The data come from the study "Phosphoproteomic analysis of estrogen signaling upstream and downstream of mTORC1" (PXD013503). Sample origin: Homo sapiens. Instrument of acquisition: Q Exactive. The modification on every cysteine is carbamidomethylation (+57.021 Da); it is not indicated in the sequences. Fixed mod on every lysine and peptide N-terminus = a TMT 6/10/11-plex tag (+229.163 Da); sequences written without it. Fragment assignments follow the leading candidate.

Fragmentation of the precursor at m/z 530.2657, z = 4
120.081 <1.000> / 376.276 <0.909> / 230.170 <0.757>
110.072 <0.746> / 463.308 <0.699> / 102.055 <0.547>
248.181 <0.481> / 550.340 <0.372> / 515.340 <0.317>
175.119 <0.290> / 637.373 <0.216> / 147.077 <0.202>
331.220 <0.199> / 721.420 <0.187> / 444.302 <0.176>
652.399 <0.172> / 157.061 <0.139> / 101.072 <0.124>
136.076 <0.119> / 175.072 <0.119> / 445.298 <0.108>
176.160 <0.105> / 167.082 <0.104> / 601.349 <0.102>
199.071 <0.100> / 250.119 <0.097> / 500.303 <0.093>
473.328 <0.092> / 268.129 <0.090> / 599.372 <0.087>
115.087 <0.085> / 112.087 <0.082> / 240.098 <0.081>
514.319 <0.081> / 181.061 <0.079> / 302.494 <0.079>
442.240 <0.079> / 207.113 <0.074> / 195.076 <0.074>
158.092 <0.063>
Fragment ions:
- immonium F, 120.081
- y1, 376.276
- intact tag, 230.170
- immonium H, 110.072
- y2, 463.308
- immonium E, 102.055
- y3, 550.340
- b3, 515.340
- y4, 637.373
- int(SS-CO), 147.077
- b1, 331.220
- b5-H3PO4, 721.420
- b2, 444.302
- b4, 652.399
- int(SS-H2O), 157.061
- int(SS), 175.072
- y2-H2O, 445.298
Likeliest peptide: TIAHS[Phospho]PTSFTESSSK
Confidence: 85%
Close rivals: TIAHSPTS[Phospho]FTESSSK (5%)
The peaks do not settle the modification site.
Formula: C83[13C]8H147N20[15N]2O33P; Theoretical neutral mass: 2117.0448 Da; Error: -5.2 ppm; Matched intensity: 72%